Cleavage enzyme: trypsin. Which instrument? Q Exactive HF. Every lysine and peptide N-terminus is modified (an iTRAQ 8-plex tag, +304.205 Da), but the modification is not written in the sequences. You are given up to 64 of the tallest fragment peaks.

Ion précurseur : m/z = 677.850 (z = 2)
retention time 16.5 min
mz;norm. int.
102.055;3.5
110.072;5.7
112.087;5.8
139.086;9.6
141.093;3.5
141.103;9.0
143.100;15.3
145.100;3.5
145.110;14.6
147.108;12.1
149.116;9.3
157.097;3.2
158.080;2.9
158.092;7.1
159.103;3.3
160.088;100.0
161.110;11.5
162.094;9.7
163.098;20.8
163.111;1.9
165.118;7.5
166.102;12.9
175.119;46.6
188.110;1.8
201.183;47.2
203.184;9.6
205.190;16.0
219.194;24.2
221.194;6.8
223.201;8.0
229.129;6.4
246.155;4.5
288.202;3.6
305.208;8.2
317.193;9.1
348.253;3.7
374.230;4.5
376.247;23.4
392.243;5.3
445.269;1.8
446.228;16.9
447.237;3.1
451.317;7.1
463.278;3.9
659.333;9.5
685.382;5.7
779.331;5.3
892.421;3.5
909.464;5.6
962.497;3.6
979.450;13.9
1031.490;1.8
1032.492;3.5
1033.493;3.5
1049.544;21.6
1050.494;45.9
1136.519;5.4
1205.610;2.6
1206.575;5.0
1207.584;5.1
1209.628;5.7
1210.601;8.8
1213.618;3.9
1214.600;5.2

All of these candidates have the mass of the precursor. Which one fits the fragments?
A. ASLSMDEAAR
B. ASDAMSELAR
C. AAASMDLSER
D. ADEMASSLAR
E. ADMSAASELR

A
The b and y ions that match come to 10 for A, 6 for B, 3 for C, 4 for D and 4 for E.

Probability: 0.99
Ion assignments: 175.12 y1 +R, 246.16 y2 +A, 317.19 y3 +A, 446.23 y4 +E, 779.33 y7 +SMD, 892.42 y8 +L, 979.45 y9 +S, 376.25 b1 +A, 463.28 b2 +S, 909.46 b6, 158.09 y1-NH3, 229.13 y2-NH3, 445.27 b2-H2O, 348.25 a1, 102.06 imm(E), 112.09 imm(R-NH3)